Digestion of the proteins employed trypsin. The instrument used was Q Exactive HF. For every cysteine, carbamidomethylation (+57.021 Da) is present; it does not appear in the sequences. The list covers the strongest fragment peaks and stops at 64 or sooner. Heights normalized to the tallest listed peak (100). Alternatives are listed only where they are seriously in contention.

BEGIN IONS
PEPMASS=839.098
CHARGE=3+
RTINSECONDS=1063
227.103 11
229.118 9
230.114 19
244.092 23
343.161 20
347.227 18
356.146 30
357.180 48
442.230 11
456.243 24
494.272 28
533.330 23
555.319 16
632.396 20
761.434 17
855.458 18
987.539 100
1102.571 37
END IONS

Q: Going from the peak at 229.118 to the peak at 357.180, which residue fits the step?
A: For a gap of 128.062, the match is glutamine (Q), with residue mass 128.059.

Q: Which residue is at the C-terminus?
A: Lysine, i.e. K.

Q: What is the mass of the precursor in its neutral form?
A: A neutral mass of 2514.272 Da follows from (m/z − 1.00728) × 3.

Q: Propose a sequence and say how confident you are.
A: IDQVVQTALSETQDPEEVSVTVK
Reliability: 99%

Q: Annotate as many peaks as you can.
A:
ion	m/z
PE internal	227.103
b2	229.118
QT internal	230.114
DQ internal	244.092
DQV internal	343.161
y3	347.227
PEE internal	356.146
b3	357.180
DQVV internal	442.230
b4	456.243
y9²⁺	494.272
y5	533.330
b5	555.319
y6	632.396
y7	761.434
b8	855.458
y9	987.539
y10	1102.571

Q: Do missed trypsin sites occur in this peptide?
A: There are none.

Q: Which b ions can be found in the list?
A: b2, b3, b4, b5 and b8.

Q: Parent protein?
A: Clathrin heavy chain 1 (CLTC, Q00610), residues 971 to 993.

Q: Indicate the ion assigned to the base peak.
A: m/z 987.539 = y9; the last 9 residues (PEEVSVTVK), charge 1+.